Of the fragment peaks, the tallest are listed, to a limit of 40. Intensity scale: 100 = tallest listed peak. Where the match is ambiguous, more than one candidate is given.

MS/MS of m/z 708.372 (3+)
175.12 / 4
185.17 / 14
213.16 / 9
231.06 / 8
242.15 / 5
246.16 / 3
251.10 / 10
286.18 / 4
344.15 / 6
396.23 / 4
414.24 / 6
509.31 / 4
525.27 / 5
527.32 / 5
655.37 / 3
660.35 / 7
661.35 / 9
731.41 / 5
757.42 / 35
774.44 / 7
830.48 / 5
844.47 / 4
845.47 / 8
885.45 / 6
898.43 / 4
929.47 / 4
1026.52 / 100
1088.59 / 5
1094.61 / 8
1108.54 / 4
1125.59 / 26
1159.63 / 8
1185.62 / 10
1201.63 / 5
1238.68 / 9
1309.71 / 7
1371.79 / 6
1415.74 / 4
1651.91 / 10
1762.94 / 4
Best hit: N[Deamidated]DLQGATLAIVPGDPERVEK
How sure: strong
Other contenders: nothing close
Modified residues: deamidation on N1
Calculated monoisotopic mass: 2122.0906 Da
Bonds covered: 9 of 19
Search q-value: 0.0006
Measured neutral mass: 2122.094 Da
Residues the ladder does not order: N1-D2, G5-L8, G13-D14, P15-K20
Fragment assignments:
mz,ion
185.17,int. IV-CO
213.16,int. IV
231.06,b2
242.15,int. LQ
286.18,int. ATL
344.15,b3
757.42,y6
929.47,y8
1026.52,y9
1125.59,y10
1238.68,y11
1309.71,y12
1651.91,y16
1762.94,y17-NH3

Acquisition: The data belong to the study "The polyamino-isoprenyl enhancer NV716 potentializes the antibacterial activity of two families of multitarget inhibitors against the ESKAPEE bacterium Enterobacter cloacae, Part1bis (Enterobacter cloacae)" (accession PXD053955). The specimen is from Enterobacter cloacae. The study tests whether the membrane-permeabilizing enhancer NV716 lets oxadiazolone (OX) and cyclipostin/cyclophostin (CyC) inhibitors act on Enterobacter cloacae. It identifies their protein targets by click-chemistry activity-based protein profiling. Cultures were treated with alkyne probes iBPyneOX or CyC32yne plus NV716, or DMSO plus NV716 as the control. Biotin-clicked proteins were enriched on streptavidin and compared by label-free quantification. Conditions of this sample: strain: ATCC 23355; material: cell lysate; extract: streptavidin enrichment of click-labelled proteins. Protease used: trypsin. Note that the instrument was Q Exactive Plus. These are deconvoluted peaks, so an ion of higher charge, the precursor included, can appear at its 1+ m/z.